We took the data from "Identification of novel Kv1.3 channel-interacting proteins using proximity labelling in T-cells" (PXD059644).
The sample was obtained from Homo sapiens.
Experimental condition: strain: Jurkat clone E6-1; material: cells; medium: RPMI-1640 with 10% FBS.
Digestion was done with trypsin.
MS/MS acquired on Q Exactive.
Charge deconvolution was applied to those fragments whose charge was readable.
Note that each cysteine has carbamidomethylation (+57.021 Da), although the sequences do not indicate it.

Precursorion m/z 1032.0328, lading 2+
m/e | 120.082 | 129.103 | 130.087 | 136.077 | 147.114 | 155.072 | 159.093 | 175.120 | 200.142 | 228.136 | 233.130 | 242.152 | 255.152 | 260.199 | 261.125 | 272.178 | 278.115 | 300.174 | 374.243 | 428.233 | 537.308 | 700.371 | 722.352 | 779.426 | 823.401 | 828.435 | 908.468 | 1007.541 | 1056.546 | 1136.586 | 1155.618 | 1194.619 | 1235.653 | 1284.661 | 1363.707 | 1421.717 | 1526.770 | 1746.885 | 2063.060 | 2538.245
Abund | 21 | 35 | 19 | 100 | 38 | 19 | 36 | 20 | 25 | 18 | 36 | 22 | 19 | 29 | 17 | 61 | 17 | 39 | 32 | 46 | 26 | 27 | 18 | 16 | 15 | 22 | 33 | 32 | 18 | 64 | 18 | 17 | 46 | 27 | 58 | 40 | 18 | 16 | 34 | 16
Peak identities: 147.114 = y1 +K, 260.199 = y2 +I, 374.243 = y3 +N, 537.308 = y4 +Y, 700.371 = y5 +Y, 828.435 = y6 +Q, 1056.546 = y8 +EV, 1155.618 = y9 +V, 1284.661 = y10 +E, 1421.717 = y11 +H, 300.174 = b2 +WL, 428.233 = b3 +Q, 779.426 = b6 +LTH, 908.468 = b7 +E, 1007.541 = b8 +V, 1136.586 = b9 +E, 1235.653 = b10 +V, 1363.707 = b11 +Q, 1526.770 = b12 +Y, 129.103 = y1-H2O, 130.087 = y1-NH3, 1746.885 = y14-NH3, 272.178 = a2, 200.142 = int. VQ-CO, 228.136 = int. VQ, 242.152 = int. LQ, 278.115 = int. YN, 136.077 = imm(Y), 159.093 = imm(W)
Putative peptide: WLQLTHEVEVQYYNIK
P(correct): 0.99
Other candidates: none
Modifications: none; Precursor error: -0.6 ppm; Share of listed intensity explained: 81%; Bonds covered: 13 of 15; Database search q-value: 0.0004; Precursor neutral mass: 2062.051 Da